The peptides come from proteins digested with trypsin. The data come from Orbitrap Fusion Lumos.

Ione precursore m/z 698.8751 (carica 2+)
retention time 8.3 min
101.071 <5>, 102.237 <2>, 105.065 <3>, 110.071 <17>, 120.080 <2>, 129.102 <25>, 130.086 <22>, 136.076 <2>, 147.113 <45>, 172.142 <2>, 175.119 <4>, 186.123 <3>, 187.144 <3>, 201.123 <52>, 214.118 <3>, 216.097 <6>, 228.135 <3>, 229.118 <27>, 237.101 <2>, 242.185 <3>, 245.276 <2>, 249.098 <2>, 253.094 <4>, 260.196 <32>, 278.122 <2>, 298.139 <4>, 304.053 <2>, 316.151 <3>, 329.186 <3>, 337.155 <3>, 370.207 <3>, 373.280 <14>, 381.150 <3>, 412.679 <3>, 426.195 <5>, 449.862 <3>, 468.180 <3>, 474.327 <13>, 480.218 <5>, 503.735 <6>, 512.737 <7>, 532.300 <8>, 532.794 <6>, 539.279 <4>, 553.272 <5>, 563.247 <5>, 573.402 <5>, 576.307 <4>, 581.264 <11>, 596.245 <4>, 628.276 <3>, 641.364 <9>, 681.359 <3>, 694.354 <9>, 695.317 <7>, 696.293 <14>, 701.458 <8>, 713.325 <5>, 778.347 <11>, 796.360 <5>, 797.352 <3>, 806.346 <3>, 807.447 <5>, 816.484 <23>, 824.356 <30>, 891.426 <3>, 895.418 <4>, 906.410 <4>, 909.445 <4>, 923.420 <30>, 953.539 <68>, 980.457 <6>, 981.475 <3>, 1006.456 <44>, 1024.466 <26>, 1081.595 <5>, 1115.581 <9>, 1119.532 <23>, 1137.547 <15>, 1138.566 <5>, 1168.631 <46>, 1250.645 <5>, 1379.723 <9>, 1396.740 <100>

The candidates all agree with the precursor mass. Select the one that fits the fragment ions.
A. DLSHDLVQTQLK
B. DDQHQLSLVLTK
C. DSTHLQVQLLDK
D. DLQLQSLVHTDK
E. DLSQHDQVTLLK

The peptide is DLSQHDQVTLLK (E).

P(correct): 0.99
Annotation: 101.07 is Q immonium; 110.07 is H immonium; 129.10 is y1-H2O; 130.09 is y1-NH3; 147.11 is y1; 201.12 is a2; 216.10 is internal-SQ; 228.14 is internal-QV; 229.12 is b2; 242.19 is y2-H2O; 253.09 is internal-HD; 260.20 is y2; 298.14 is b3-H2O; 316.15 is b3; 373.28 is y3; 381.15 is internal-QHD; 412.68 is b7^2; 426.20 is b4-H2O; 468.18 is internal-SQHD; 474.33 is y4; 480.22 is internal-HDQV; 503.74 is b9-H2O^2; 512.74 is b9^2; 532.30 is y9-H2O^2; 532.79 is y9-NH3^2; 553.27 is a5; 573.40 is y5; 576.31 is y10-NH3^2; 581.26 is b5; 641.36 is y11^2; 696.29 is b6; 701.46 is y6; 796.36 is a7; 806.35 is b7-H2O; 816.48 is y7; 824.36 is b7; 923.42 is b8; 953.54 is y8; 1006.46 is b9-H2O; 1024.47 is b9; 1081.60 is y9; 1119.53 is b10-H2O; 1137.55 is b10; 1168.63 is y10; 1250.65 is b11; 1396.74 is precursor